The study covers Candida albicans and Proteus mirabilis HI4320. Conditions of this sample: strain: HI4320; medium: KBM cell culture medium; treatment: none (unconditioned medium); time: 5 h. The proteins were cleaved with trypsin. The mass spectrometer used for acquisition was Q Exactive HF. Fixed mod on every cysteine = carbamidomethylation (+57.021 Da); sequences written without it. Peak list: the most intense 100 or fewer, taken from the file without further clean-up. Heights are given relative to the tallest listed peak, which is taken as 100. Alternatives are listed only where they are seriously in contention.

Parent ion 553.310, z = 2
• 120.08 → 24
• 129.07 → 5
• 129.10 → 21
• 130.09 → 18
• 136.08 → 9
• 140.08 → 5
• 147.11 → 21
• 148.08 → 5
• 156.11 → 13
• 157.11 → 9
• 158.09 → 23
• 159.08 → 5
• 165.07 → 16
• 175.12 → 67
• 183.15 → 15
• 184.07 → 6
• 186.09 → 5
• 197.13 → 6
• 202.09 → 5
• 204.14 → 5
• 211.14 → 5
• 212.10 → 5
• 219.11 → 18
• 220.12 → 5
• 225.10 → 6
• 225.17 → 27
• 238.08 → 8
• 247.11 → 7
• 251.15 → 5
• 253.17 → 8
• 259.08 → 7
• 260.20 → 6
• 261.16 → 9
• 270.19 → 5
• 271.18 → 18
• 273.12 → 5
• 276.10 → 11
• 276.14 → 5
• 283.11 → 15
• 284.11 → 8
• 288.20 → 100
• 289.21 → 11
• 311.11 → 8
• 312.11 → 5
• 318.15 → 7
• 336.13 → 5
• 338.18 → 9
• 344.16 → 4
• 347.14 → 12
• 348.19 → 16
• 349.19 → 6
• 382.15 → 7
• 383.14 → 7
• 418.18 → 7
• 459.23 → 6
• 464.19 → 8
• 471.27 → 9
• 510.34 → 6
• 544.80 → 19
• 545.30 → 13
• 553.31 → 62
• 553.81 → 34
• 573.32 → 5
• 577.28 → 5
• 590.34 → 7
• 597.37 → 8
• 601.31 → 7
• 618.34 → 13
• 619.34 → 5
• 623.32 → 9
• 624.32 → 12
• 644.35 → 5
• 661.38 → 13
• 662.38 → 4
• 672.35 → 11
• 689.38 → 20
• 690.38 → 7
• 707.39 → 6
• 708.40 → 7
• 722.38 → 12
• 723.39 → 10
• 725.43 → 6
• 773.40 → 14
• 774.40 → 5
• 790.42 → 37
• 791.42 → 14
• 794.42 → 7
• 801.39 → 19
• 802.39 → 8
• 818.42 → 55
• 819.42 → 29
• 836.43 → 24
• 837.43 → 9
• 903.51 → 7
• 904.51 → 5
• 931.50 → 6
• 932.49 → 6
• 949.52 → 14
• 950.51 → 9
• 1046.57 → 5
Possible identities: {"RINSFAELR": "firm"}
Modifications: none | Intensity explained: 61% | Cleavages seen: 8 of 8 | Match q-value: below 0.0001 | Source protein: Protease (degQ, B4EXL6) | Observed mass: 1104.605 Da
Fragment assignments:
| m/z | ion |
|---|---|
| 120.08 | imm. F |
| 157.11 | y1-H2O |
| 158.09 | y1-NH3 |
| 175.12 | y1 |
| 219.11 | internal-FA |
| 220.12 | internal-FA isotope |
| 253.17 | b2-NH3 |
| 270.19 | b2 |
| 271.18 | y2-NH3 |
| 288.20 | y2 |
| 289.21 | y2 isotope |
| 471.27 | b4 |
| 544.80 | parent-NH3 2+ |
| 545.30 | parent-NH3 2+ isotope |
| 553.31 | parent 2+ |
| 553.81 | parent 2+ isotope |
| 590.34 | a5 |
| 601.31 | b5-NH3 |
| 618.34 | b5 |
| 619.34 | b5 isotope |
| 661.38 | a6 |
| 662.38 | a6 isotope |
| 672.35 | b6-NH3 |
| 689.38 | b6 |
| 690.38 | b6 isotope |
| 722.38 | y6 |
| 723.39 | y6 isotope |
| 790.42 | a7 |
| 791.42 | a7 isotope |
| 801.39 | b7-NH3 |
| 802.39 | b7-NH3 isotope |
| 818.42 | b7 |
| 819.42 | b7 isotope |
| 836.43 | y7 |
| 837.43 | y7 isotope |
| 903.51 | a8 |
| 904.51 | a8 isotope |
| 931.50 | b8 |
| 932.49 | y8-NH3 |
| 949.52 | y8 |
| 950.51 | y8 isotope |
Probably co-isolated: M(ox)QAASGQLQQSHLLK (3+, m/z 552.62): y1 147.11, y2 260.20, b2 276.10, b3 347.14, b4 418.18, y4 510.34, y5 597.37, y6 725.43